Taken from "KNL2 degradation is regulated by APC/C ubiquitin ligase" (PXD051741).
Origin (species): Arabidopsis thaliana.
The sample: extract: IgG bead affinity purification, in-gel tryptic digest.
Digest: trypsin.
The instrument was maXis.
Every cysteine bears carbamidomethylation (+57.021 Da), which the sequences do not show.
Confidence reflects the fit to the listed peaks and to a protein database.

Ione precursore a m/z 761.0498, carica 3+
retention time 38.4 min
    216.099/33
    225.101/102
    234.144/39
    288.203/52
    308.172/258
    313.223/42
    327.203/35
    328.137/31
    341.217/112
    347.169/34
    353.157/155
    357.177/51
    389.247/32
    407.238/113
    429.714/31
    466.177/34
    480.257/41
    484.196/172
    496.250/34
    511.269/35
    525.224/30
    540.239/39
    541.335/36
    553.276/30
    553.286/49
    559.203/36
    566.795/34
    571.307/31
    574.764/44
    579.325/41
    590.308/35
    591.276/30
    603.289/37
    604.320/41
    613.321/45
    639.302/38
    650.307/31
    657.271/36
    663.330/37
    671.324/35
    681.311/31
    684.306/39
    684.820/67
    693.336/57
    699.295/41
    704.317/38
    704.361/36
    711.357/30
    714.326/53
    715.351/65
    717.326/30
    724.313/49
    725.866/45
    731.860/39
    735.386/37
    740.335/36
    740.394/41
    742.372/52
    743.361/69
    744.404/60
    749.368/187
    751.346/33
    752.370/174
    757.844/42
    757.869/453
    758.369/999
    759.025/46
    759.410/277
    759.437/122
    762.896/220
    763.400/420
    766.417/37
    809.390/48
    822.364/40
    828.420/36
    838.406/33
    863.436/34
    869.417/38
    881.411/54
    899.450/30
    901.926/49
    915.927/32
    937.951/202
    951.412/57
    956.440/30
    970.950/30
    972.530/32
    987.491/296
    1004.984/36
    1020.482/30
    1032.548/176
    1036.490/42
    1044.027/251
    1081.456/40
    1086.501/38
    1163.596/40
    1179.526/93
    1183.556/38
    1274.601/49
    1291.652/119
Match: GHLVGSFLEGGTKEEYETISK (prob. 90%)
Matched intensity: 16%
Bonds covered: 7 of 20
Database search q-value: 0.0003
Neutral mass: 2280.128 Da
Order not shown by the fragments: G1-H2, G5-E9, G10-E14, Y16-I19, S20-K21
Peak identities:
- 234.144: y2
- 740.394: y6
- 869.417: y7
- 671.324: y12++
- 937.951: y17++
- 987.491: y18++
- 1044.027: y19++
- 308.172: b3
- 407.238: b4